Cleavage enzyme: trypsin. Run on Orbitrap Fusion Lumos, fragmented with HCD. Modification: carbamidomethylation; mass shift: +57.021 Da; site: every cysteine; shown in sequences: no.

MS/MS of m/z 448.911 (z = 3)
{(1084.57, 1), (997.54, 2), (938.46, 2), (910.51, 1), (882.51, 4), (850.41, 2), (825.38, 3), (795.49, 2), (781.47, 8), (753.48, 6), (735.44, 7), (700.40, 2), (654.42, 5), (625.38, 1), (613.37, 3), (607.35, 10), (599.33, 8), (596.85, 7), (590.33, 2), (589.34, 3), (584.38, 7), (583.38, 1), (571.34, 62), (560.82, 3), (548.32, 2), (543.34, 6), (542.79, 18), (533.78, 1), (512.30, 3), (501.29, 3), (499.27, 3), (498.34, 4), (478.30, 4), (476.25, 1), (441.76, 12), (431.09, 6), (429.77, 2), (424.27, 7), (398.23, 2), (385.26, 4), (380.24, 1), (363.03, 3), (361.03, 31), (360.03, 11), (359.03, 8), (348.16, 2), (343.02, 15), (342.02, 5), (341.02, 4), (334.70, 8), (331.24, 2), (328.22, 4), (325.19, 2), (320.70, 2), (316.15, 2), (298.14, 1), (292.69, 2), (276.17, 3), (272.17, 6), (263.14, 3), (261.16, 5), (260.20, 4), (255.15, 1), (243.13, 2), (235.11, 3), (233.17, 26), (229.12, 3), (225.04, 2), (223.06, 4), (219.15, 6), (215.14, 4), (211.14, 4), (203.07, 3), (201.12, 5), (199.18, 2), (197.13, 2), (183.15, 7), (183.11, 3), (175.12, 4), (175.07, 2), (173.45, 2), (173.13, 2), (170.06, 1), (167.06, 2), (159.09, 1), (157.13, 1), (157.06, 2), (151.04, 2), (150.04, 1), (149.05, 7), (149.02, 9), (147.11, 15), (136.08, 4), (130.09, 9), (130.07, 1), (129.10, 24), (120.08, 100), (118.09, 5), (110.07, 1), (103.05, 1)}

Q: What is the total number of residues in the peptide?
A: Residues: 11.

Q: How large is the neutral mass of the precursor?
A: M = (m/z − 1.00728) × 3 = 1343.711 Da.

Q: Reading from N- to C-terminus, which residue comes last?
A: K (lysine).

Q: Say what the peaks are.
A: y1 +K (147.11), y2 +L (260.20), y3 +A (331.24), y4 +F (478.30), y5 +E (607.35), y6 +K (735.44), y7 +F (882.51), y7^2 (441.76), y8 +D (997.54), y8^2 (499.27), y9 +S (1084.57), y9^2 (542.79), y10^2 +L (599.33), b2 +FL (261.16), y1-H2O (129.10), y1-NH3 (130.09), y5-H2O (589.34), y9-H2O^2 (533.78), y10-H2O^2 (590.33), a2 (233.17), int LSD-H2O (298.14), int LSD (316.15), int EFA (348.16), int KEFA (476.25), imm F (120.08)

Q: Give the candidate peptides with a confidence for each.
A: FLSDFKEFALK, confident, 99%